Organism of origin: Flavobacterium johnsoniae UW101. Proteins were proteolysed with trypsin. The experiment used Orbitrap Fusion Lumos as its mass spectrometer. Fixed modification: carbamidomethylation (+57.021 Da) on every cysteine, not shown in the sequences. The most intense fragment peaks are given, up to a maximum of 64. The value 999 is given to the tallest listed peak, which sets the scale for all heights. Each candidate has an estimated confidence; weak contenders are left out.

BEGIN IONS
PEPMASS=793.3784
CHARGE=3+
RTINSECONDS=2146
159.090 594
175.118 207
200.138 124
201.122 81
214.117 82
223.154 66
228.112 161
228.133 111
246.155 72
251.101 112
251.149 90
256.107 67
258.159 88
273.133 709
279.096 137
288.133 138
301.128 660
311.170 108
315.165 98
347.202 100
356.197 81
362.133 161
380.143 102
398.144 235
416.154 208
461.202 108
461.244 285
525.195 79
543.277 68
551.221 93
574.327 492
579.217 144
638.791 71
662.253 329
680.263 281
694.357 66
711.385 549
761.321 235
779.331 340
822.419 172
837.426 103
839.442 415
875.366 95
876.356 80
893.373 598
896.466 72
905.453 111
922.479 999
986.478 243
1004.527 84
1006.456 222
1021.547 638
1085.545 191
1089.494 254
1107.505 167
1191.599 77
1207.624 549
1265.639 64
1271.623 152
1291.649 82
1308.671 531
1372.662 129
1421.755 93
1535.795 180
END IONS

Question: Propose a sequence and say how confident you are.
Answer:
1) HYDYTVNITWVM[+15.9949]QHLNTAR: 99%

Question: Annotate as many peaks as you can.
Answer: y1 at 175.118, y2 at 246.155, y3 at 347.202, y4 at 461.244, y5 at 574.327, y6 at 711.385, y6 2+ at 356.197, y7 at 839.442, y8 at 986.478, y9 at 1085.545, y9 2+ at 543.277, y10 at 1271.623, y11 at 1372.662, b2 at 301.128, b3 at 416.154, b4 at 579.217, b5 at 680.263, b6 at 779.331, b7 at 893.373, b8 at 1006.456, b9 at 1107.505, y6-NH3 at 694.357, y7-NH3 at 822.419, y8-CH4SO at 922.479, y9-CH4SO at 1021.547, y10-CH4SO at 1207.624, y11-CH4SO at 1308.671, y12-CH4SO at 1421.755, y13-CH4SO at 1535.795, b3-H2O at 398.144, b5-H2O at 662.253, b6-H2O at 761.321, b7-H2O at 875.366, b9-H2O at 1089.494, a2 at 273.133, a4 at 551.221, int. NI-CO at 200.138, int. TV at 201.122, int. VN at 214.117, int. HL-CO at 223.154, int. NI at 228.133, int. YD-CO at 251.101, int. HL at 251.149, int. YD at 279.096, int. TW at 288.133, int. TVN at 315.165, int. DYT-H2O at 362.133, int. DYT at 380.143, Imm-W at 159.090